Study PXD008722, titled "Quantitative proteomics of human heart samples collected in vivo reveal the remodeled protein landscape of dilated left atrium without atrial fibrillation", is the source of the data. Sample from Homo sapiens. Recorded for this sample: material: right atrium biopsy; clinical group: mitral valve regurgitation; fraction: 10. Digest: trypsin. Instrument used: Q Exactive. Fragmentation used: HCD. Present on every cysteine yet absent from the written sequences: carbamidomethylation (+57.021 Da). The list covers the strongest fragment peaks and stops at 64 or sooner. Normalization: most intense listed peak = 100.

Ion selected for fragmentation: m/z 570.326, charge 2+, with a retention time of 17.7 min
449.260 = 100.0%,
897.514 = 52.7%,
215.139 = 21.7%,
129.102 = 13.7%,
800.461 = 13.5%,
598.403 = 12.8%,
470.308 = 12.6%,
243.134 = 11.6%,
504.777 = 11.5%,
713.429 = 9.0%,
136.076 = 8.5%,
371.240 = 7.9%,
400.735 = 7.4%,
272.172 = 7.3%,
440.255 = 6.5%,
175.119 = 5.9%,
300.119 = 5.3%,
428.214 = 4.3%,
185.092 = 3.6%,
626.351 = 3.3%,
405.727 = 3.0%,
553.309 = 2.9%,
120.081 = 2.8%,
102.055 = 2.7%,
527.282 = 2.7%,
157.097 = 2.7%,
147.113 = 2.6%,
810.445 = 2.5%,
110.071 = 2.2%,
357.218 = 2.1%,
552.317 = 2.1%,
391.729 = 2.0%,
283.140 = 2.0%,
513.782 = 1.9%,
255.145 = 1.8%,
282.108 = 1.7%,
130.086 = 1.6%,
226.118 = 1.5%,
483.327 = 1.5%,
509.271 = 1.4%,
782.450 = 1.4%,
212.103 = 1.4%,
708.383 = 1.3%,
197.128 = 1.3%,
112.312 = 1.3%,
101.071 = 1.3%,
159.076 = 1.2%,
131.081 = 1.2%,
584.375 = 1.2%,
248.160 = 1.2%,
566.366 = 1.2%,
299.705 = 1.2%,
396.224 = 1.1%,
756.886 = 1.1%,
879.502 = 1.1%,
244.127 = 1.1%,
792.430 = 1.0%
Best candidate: LEPSDKVVPR [very strong, 99%]
Molecular formula: C50H86N14O16 | Cleavages seen: 9 of 9 | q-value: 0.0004 | Protein match: Titin (TTN, Q8WZ42) | Species: Homo sapiens | Observed mass: 1138.637 Da
Ions assigned: y8^2 = 449.260, y8 = 897.514, a2 = 215.139, y7 = 800.461, y5 = 598.403, y4 = 470.308, b2 = 243.134, y9-H2O^2 = 504.777, y6 = 713.429, y3 = 371.240, y7^2 = 400.735, y2 = 272.172, y8-H2O^2 = 440.255, y1 = 175.119, int. PSD = 300.119, int. PSDK = 428.214, int. PS = 185.092, int. PSDKVV = 626.351, imm. E = 102.055, int. PSDKV = 527.282, int. PS-CO = 157.097, y6^2 = 357.218, y7-H2O^2 = 391.729, y9^2 = 513.782, y2-NH3 = 255.145, int. PSD-H2O = 282.108, y7-H2O = 782.450, int. VP = 197.128, y5^2 = 299.705, y8-H2O = 879.502, int. DK = 244.127